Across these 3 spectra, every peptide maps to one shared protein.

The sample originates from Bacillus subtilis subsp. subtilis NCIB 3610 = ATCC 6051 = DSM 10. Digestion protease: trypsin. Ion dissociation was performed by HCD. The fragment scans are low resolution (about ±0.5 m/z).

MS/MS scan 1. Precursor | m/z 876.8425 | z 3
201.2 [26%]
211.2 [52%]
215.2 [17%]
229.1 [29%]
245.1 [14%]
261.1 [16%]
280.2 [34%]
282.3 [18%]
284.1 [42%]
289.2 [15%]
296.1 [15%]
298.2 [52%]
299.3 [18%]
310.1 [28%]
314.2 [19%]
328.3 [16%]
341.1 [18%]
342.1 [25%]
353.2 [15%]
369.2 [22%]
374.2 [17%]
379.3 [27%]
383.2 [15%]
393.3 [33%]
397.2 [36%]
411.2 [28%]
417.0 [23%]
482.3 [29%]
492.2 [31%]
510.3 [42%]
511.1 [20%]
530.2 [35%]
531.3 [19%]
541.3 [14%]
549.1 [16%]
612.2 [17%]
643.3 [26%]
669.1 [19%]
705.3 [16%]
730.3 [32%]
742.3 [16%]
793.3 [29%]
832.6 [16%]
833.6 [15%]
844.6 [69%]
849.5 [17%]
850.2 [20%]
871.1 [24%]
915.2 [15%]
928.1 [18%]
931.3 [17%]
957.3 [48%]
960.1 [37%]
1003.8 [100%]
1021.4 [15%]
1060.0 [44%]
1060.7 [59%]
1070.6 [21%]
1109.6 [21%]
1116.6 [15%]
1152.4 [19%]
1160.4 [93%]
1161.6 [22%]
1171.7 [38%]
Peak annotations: 211.2 = b2 | 282.3 = a3 | 289.2 = y2 | 310.1 = b3 | 383.2 = a4 | 393.3 = b4-H2O | 411.2 = b4 | 417.0 = y3 | 482.3 = a5 | 492.2 = b5-H2O | 510.3 = b5 | 530.2 = y4 | 643.3 = y5 | 730.3 = y6 | 793.3 = y15(2+) | 844.6 = y7 | 850.2 = y16(2+) | 871.1 = parent-H2O(3+) | 957.3 = y8 | 960.1 = y18(2+) | 1003.8 = y19(2+) | 1060.0 = y20(2+) | 1070.6 = y9 | 1109.6 = y21(2+) | 1160.4 = y22(2+) | 1171.7 = y10 or b12
Best match: IPVTVLSGYLGAGKTTLLNSILQNR (confidence 99%)

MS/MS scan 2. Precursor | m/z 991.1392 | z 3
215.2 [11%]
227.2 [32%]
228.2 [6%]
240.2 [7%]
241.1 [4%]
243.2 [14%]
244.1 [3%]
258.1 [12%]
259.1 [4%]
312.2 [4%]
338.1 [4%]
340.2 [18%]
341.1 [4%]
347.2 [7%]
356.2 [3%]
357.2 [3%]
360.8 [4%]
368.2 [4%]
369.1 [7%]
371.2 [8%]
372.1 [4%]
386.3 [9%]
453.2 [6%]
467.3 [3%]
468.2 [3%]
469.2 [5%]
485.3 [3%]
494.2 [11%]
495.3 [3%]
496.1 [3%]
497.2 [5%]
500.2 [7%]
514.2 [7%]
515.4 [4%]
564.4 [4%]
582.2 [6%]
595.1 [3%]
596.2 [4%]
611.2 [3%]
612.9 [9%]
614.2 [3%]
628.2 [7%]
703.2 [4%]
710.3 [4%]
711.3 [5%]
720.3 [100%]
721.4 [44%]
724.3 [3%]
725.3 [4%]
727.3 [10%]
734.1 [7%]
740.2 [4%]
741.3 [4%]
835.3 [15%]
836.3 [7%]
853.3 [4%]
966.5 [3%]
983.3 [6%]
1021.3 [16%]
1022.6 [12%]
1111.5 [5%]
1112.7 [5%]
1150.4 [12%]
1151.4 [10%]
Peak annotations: 215.2 = a2 | 243.2 = b2 | 347.2 = y3 | 371.2 = b3 | 494.2 = y4 | 495.3 = y4 iso1 | 500.2 = b4 | 611.2 = b5-NH3 | 628.2 = b5 | 703.2 = y6-NH3 | 710.3 = b6-NH3 | 720.3 = y6 | 721.4 = y6 iso1 | 727.3 = b6 | 835.3 = y7 | 836.3 = y7 iso1 | 966.5 = b8-NH3 | 1021.3 = y8 | 1111.5 = b9 | 1112.7 = b9 iso1 | 1150.4 = y9 | 1151.4 = y9 iso1
Best match: LEQEQVKQQEPEILEEWDPEFGDR (confidence 99%)

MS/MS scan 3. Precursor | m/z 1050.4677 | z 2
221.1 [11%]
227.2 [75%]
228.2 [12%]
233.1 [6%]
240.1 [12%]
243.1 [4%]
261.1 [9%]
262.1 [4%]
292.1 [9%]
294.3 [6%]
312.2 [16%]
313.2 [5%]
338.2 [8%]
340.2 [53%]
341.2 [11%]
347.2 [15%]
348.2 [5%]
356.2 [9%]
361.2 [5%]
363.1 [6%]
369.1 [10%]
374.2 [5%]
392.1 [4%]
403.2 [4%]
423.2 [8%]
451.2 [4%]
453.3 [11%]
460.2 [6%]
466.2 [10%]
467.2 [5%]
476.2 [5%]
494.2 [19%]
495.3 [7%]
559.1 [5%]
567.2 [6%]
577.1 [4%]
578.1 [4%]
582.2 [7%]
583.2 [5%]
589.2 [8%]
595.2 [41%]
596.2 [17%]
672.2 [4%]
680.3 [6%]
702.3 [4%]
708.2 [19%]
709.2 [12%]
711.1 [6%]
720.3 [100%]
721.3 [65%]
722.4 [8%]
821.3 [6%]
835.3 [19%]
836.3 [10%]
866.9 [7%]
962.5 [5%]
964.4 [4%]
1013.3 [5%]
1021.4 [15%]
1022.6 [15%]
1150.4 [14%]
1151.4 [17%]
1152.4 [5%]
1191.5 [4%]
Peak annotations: 240.1 = b2 | 347.2 = y3 | 369.1 = b3 | 466.2 = b4 | 476.2 = y4-H2O | 494.2 = y4 | 495.3 = y4 iso1 | 567.2 = a5 | 577.1 = b5-H2O | 578.1 = b5-NH3 | 595.2 = b5 | 596.2 = b5 iso1 | 680.3 = a6 | 702.3 = y6-H2O | 708.2 = b6 | 720.3 = y6 | 821.3 = b7 | 835.3 = y7 | 836.3 = y7 iso1 | 1021.4 = y8 | 1150.4 = y9
Best match: (pyro)-QQEPEILEEWDPEFGDR (confidence 99%)

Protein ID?
Zinc chaperone YciC (yciC, P94400).

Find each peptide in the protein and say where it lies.
IPVTVLSGYLGAGKTTLLNSILQNR (4-28), LEQEQVKQQEPEILEEWDPEFGDR (327-350), QQEPEILEEWDPEFGDR (334-350).

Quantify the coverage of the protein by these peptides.
49 of its 397 residues (12%).